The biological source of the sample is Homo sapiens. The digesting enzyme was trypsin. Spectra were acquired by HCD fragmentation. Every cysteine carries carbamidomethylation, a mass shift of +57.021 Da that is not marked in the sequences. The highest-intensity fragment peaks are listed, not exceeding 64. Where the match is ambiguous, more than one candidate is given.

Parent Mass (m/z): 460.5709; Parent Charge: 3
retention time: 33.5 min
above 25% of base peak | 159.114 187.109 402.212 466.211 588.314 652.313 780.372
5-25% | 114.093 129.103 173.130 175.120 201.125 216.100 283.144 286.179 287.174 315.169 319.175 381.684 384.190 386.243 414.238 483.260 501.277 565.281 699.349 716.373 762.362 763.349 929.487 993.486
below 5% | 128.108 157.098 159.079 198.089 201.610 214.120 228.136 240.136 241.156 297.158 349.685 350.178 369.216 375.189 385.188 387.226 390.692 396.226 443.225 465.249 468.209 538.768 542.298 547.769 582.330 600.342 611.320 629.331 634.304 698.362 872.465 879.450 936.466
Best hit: SVVTGGVQSVM[+15.9949]GSR
How sure: 99%
Calculated monoisotopic mass: 1378.6875 Da
Explained intensity: 85%
Protein: Perilipin-3 (PLIN3, O60664)
Position in protein: 167-180
Organism: Homo sapiens
Observed mass: 1378.691 Da
Residues the ladder does not order: S1-V2, G12-S13
Peak annotations:
internal GV-CO 129.10
internal GV 157.10
internal TG 159.08
a2 159.11
internal VT-CO 173.13
y1 175.12
b2 187.11
internal QS-H2O 198.09
internal VT 201.13
internal GGV 214.12
internal QS 216.10
internal VQ 228.14
y5++ 283.14
b3 286.18
internal VQS-H2O 297.16
internal VQS 315.17
y3 319.18
b4-H2O 369.22
y7-H2O++ 381.68
b4 387.23
y7++ 390.69
y4-CH4SO 402.21
internal VQSV 414.24
y4 466.21
b6-H2O 483.26
y11-H2O++ 538.77
y11++ 547.77
y5 565.28
b7-H2O 582.33
y6-CH4SO 588.31
b7 600.34
y6-H2O 634.30
y6 652.31
y7-CH4SO 716.37
y7-H2O 762.36
y7-NH3 763.35
y7 780.37
y9-CH4SO 872.47
y8 879.45
y10-CH4SO 929.49
y9 936.47
y10 993.49